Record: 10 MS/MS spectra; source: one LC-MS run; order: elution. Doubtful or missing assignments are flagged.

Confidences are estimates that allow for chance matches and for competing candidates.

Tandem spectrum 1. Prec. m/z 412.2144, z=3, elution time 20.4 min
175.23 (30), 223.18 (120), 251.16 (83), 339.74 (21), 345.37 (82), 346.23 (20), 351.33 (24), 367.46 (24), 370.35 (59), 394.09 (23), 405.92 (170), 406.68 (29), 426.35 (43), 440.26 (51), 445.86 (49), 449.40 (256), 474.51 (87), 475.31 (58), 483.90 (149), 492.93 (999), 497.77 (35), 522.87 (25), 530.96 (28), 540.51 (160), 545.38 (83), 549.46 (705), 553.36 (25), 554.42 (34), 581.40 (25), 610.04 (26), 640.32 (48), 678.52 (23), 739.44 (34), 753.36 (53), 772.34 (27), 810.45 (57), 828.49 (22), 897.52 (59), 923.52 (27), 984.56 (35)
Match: HLSSAH(cam)AELGR, probability 75%
Neutral mass: 1233.621 Da
Fragment annotation:
  175.23 y1
  223.18 a2
  251.16 b2
  345.37 y3
  370.35 y6^2
  405.92 y7^2
  440.26 y8-H2O^2
  445.86 b8^2
  449.40 y8^2
  474.51 y4
  483.90 y9-H2O^2
  492.93 y9^2
  530.96 b10^2
  540.51 y10-H2O^2
  545.38 y5
  549.46 y10^2
  739.44 y6
  810.45 y7
  897.52 y8
  984.56 y9

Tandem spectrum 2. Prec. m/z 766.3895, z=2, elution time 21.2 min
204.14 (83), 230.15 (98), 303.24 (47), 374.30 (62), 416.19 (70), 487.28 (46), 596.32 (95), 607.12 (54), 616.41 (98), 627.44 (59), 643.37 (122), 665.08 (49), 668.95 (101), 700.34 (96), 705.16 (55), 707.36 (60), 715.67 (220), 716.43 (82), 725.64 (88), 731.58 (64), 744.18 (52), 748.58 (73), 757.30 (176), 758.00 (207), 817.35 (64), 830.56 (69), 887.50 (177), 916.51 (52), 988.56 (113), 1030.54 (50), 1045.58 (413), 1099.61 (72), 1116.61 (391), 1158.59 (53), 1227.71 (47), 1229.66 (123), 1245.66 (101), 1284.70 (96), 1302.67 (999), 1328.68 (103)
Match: none found
Neutral mass: 1530.764 Da

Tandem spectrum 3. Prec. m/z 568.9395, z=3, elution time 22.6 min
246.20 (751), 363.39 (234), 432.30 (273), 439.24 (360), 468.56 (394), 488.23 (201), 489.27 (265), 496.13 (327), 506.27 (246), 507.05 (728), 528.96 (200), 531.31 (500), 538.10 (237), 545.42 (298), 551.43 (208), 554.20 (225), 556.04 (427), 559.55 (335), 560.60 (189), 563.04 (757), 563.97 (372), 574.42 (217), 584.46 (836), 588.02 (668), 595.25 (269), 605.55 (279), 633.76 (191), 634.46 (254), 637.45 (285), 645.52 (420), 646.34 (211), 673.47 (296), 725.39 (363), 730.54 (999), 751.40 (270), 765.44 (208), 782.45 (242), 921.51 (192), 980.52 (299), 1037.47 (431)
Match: no peptide assigned
Neutral mass: 1703.797 Da

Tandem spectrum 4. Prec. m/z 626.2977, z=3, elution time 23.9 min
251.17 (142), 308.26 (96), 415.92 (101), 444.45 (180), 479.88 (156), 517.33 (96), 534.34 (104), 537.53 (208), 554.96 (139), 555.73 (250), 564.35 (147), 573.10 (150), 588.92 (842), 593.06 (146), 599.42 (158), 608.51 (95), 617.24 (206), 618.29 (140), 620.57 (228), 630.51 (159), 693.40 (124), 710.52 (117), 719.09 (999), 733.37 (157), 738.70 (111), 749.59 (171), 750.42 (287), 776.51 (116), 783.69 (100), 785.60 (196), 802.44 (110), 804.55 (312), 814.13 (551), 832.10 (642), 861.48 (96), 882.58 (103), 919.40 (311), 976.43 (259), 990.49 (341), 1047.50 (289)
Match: LHELE(cam)AHADADTAAEAR, probability 30%; LHELEAH(cam)ADADTAAEAR, probability 20%; LHE(cam)LEAHADADTAAEAR, probability 10%; LH(cam)ELEAHADADTAAEAR, probability 10%
The fragments leave the site open.
Neutral mass: 1875.871 Da
Fragment annotation for the first candidate:
  251.17 b2
  444.45 b7^2
  479.88 b8^2
  517.33 y5
  537.53 b9^2
  564.35 y11^2
  573.10 b10^2
  588.92 y16^3
  620.57 precursor-H2O^3
  630.51 b11^2
  733.37 y7
  749.59 y14^2
  750.42 b6
  804.55 y8
  814.13 y15^2
  882.58 y16^2
  919.40 y9
  990.49 y10

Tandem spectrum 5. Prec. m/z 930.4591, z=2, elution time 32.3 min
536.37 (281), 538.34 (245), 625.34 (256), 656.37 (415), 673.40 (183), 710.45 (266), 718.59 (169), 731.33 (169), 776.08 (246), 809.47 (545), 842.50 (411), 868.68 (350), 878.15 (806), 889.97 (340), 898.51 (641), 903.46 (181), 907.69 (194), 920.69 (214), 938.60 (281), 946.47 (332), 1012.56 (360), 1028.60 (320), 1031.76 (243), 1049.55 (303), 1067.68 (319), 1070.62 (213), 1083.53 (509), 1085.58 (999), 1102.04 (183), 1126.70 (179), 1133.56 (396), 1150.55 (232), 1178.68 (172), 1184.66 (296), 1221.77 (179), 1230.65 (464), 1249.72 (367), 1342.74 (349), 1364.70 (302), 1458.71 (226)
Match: ATVEDLFANPQHPYTR picked at isotope +1, probability 99%
Modifications: none | Calculated mass: 1857.9010 Da | Share of listed intensity explained: 23% | Neutral mass: 1858.904 Da (M+1 peak)
Fragment annotation:
  536.37 y4
  656.37 y5-NH3
  673.40 y5
  898.51 y7
  1012.56 y8
  1083.53 y9
  1230.65 y10
  1458.71 y12

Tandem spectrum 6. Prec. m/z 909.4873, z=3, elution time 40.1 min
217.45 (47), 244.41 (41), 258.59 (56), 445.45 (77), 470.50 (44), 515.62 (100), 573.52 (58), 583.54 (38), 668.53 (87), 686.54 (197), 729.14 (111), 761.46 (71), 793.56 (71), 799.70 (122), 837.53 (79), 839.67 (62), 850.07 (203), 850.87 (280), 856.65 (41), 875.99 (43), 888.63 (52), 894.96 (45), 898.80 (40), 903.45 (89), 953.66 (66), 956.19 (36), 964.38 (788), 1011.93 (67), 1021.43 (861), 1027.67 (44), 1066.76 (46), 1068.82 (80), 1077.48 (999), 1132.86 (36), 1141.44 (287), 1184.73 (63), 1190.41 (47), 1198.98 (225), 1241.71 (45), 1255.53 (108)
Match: TDLDKLIIDLETN(deam)GTINPEDAIRR, probability 45%; TDLDKLIIDLETNGTINPEDAIRR picked at isotope +1, probability 45%
The extra dalton could be deamidation or an isotope peak.
Neutral mass: 2725.440 Da
Fragment annotation for the first candidate:
  258.59 y4^2
  445.45 b4
  515.62 y4
  573.52 b5
  668.53 b6-H2O
  686.54 b6
  799.70 b7
  839.67 y7-NH3
  850.87 y15^2
  856.65 y7
  953.66 y8-NH3
  964.38 y17^2
  1021.43 y18^2
  1027.67 b9
  1066.76 y9-NH3
  1068.82 y19-H2O^2
  1077.48 y19^2
  1132.86 y20-H2O^2
  1184.73 y10
  1198.98 b22^2

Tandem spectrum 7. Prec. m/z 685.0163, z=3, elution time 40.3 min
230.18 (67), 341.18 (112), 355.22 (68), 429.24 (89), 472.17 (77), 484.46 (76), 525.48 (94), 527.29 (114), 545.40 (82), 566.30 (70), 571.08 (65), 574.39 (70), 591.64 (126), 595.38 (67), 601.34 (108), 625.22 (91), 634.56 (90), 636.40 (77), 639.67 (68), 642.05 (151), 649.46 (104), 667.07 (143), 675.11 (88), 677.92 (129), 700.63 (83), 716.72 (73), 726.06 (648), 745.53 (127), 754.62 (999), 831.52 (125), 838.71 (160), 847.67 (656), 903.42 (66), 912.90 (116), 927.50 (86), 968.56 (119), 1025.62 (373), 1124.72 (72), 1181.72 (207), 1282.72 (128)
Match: GATEWGPATGVGHMVEAILR picked at isotope +1, probability 99%
Modifications: none | Calculated mass: 2051.0258 Da | Share of listed intensity explained: 73% | Neutral mass: 2052.027 Da (M+1 peak)
Fragment annotation:
  230.18 b3
  341.18 b4-H2O
  484.46 y14^3
  527.29 b5-H2O
  545.40 b5
  574.39 a6
  591.64 y11^2
  601.34 y5
  642.05 y12^2
  700.63 y6
  726.06 y14^2
  745.53 y15-H2O^2
  754.62 y15^2
  831.52 y7
  838.71 y16-H2O^2
  847.67 y16^2
  968.56 y8
  1025.62 y9
  1124.72 y10
  1181.72 y11
  1282.72 y12

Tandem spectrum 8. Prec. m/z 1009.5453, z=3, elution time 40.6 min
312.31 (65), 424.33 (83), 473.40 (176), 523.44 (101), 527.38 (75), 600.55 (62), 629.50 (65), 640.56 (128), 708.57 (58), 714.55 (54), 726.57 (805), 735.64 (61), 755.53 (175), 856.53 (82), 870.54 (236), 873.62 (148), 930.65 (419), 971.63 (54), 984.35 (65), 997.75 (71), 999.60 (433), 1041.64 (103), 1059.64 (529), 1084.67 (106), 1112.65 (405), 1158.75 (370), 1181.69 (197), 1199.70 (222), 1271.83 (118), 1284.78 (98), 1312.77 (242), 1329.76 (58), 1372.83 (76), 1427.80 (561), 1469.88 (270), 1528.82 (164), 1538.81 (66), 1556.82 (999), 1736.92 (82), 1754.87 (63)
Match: ARISVIDDEISLDEPTLVEGFPGVGLVGK picked at isotope +1, probability 99%
Modifications: none | Calculated mass: 3024.6019 Da | Share of listed intensity explained: 93% | Neutral mass: 3025.614 Da (M+1 peak)
Fragment annotation:
  473.40 y5
  527.38 b5
  600.55 b11^2
  629.50 y7
  640.56 b6
  708.57 y8-H2O
  714.55 b13^2
  726.57 y8
  735.64 y15^2
  755.53 b7
  856.53 y9-NH3
  870.54 b8
  873.62 y9
  930.65 y10
  971.63 a9
  984.35 b18^2
  999.60 b9
  1041.64 y11-H2O
  1059.64 y11
  1084.67 a10
  1112.65 b10
  1158.75 y12
  1181.69 b11-H2O
  1199.70 b11
  1271.83 y13
  1284.78 a12
  1312.77 b12
  1372.83 y14
  1427.80 b13
  1469.88 y15
  1538.81 b14-H2O
  1556.82 b14
  1736.92 b16-H2O
  1754.87 b16

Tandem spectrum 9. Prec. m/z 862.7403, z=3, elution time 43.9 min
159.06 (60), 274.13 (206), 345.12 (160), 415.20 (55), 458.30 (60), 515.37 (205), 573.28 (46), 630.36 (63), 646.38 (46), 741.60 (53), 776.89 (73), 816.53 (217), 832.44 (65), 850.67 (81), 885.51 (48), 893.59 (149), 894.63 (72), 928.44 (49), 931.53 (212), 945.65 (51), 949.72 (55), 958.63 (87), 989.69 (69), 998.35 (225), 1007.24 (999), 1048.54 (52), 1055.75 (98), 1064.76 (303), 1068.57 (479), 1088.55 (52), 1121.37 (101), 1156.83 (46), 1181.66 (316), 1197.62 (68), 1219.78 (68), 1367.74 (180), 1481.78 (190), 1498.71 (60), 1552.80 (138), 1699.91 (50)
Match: SADALDPESFANWLHDWDGAIVR picked at isotope +1, probability 99%
Modifications: none | Calculated mass: 2584.1983 Da | Share of listed intensity explained: 81% | Neutral mass: 2585.199 Da (M+1 peak)
Fragment annotation:
  274.13 b3 or y2
  345.12 b4
  515.37 y5
  573.28 b6
  630.36 y6
  741.60 y12^2
  776.89 y13^2
  816.53 y7
  850.67 y14^2
  931.53 y8
  949.72 y16-H2O^2
  958.63 y16^2
  998.35 y17-H2O^2 or y17-NH3^2
  1007.24 y17^2
  1055.75 y18-H2O^2 or b19-H2O^2
  1064.76 y18^2 or b19^2
  1068.57 y9
  1121.37 y19^2
  1181.66 y10
  1367.74 y11
  1481.78 y12
  1552.80 y13
  1699.91 y14

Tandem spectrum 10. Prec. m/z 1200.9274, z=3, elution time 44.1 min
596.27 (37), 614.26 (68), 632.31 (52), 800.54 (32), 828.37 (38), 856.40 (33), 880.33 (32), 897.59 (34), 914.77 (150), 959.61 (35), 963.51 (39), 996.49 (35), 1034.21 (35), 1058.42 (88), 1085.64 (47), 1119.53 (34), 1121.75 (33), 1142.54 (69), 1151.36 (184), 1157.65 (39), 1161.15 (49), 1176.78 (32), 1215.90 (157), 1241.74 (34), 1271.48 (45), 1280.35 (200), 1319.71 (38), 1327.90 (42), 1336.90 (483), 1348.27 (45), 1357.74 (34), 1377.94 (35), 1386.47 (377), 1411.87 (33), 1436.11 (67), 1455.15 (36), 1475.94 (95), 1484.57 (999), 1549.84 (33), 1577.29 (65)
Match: TGGDDGEPVVLEEGETADAFRVIVENVANNAGVVR picked at isotope +2, probability 90%
Modifications: none | Calculated mass: 3597.7547 Da | Share of listed intensity explained: 76% | Neutral mass: 3599.760 Da (M+2 peak)
Fragment annotation:
  614.26 b7-H2O
  632.31 b7
  800.54 y8
  828.37 b9
  914.77 y17^2
  996.49 y10-NH3
  1058.42 y20^2
  1142.54 y11
  1151.36 y22^2
  1215.90 y23^2
  1241.74 y12
  1280.35 y24^2
  1336.90 y25^2
  1386.47 y26^2
  1484.57 b15 or y28^2
  1549.84 b30^2
  1577.29 y30^2

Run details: Cell pellet bead-beaten in RIPA buffer; proteins separated on 3-8% Tris-acetate gel, silver-stained, sliced by size range, reduced, alkylated, trypsin-digested in gel; nanoLC-MS/MS on Orbitrap Fusion Lumos. The sample: run type: fraction series; organism: Candidatus Nanohaloarchaeum antarcticus with Halorubrum lacusprofundi (enrichment co-culture); material: cells (whole cell protein extract); extract: SDS-PAGE gel slice, in-gel trypsin digest; fraction: gel slice below 52 kDa. Peptides were generated by digestion with trypsin. MS/MS acquired on Orbitrap Fusion Lumos. Fragment m/z values are accurate only to about 0.5.